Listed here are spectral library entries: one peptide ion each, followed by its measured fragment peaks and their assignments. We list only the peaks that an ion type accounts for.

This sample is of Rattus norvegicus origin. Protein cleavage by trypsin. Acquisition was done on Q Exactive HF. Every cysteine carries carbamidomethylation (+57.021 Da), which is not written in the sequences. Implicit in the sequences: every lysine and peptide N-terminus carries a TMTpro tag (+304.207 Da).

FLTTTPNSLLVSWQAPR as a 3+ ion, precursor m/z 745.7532
120.081[17] F immonium
159.092[19] W immonium
175.119[10] y1
212.103[25] internal PN
255.145[14] y2-17
272.172[18] y2
281.125[34] internal PNS-18
299.135[23] internal PNS
305.215[13] cleaved tag
343.209[13] y3
452.283[25] b1
471.267[12] y4
565.368[22] b2
657.347[25] y5
666.415[27] b3
749.452[21] b4-18
767.462[32] b4
843.447[92] y7
850.500[49] b5-18
868.510[100] b5
956.532[79] y8
1069.615[18] y9
1148.627[17] b8-18
1156.648[19] y10
1166.638[20] b8
1270.692[11] y11
1367.745[25] y12
ID confidence: near certain

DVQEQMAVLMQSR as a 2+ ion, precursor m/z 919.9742
175.119[4] y1
262.151[1] y2
305.215[2] cleaved tag
390.210[1] y3
420.242[10] b1
519.310[3] b2
521.251[2] y4
634.334[3] y5
647.369[4] b3
733.402[2] y6
776.411[5] b4
804.440[3] y7
904.470[8] b5
935.480[4] y8
1035.510[6] b6
1063.539[7] y9
1106.548[8] b7
1192.581[5] y10
1205.616[5] b8
1303.618[1] y11-17
1318.701[3] b9
1320.640[7] y11
1419.710[19] y12
1838.940[100] prec
ID confidence: near certain

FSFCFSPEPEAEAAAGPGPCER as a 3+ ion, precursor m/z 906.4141
120.081[39] F immonium
175.119[11] y1
199.108[22] internal PE-28
227.103[48] internal PE
298.140[27] internal PEA
427.183[23] internal EPEA
452.283[14] b1
498.220[10] internal PEAEA
539.313[13] b2
686.384[34] b3
715.320[63] y6
755.316[10] y7-17
772.341[100] y7
818.419[10] a4
843.378[62] y8
846.414[53] b4
914.415[47] y9
965.488[14] a5
985.453[43] y10
993.483[40] b5
1052.521[17] a6
1062.504[27] b6-18
1080.515[91] b6
1114.495[25] y11
1185.532[27] y12
1278.617[10] a8
1306.611[57] b8
1411.628[60] y14
1637.723[14] y16
ID confidence: near certain

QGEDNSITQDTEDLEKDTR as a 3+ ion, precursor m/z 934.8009
175.119[10] y1
276.167[100] y2
305.215[7] cleaved tag
433.273[21] b1
619.337[11] b3
734.365[27] b4
790.463[7] internal DLEK
823.496[11] y4
848.407[13] b5
917.429[17] b6-18
1048.522[22] b7
1065.623[42] y6
1149.572[13] b8
1180.651[10] y7
1309.696[8] y8
1392.655[18] b10
1410.741[50] y9
1525.768[18] y10
1653.826[11] y11
1737.770[9] b13
1754.874[32] y12
2069.034[17] y15
ID confidence: near certain

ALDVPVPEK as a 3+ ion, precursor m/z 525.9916
169.134[13] internal VP-28
197.128[3] internal VP
199.108[8] internal PE-28
227.103[5] internal PE
305.215[4] cleaved tag
348.257[2] a1
376.252[8] b1
451.320[32] y1
489.336[6] b2
562.353[4] y2-18
580.363[29] y2
604.363[100] b3
659.405[2] y3-18
675.438[7] a4
677.415[95] y3
703.431[96] b4
776.484[3] y4
800.484[7] b5
871.557[3] a6
899.552[6] b6
ID confidence: near certain

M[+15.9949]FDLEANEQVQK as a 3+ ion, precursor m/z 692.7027
120.081[10] F immonium
226.082[7] internal NE-18
244.093[10] internal NE
263.103[7] internal FD
305.215[19] cleaved tag
315.130[7] internal EAN
451.320[60] y1
452.250[29] b1
561.369[14] y2-18
562.352[33] y2-17
579.379[61] y2
599.319[10] b2
650.348[31] b3-64
678.448[34] y3
714.346[100] b3
763.431[14] b4-64
789.480[8] y4-17
806.507[7] y4
827.430[52] b4
892.474[28] b5-64
928.476[7] a5
956.473[50] b5
963.512[12] b6-64
1027.510[23] b6
1077.554[7] b7-64
1141.552[8] b7
1206.597[12] b8-64
1270.595[15] b8
ID confidence: near certain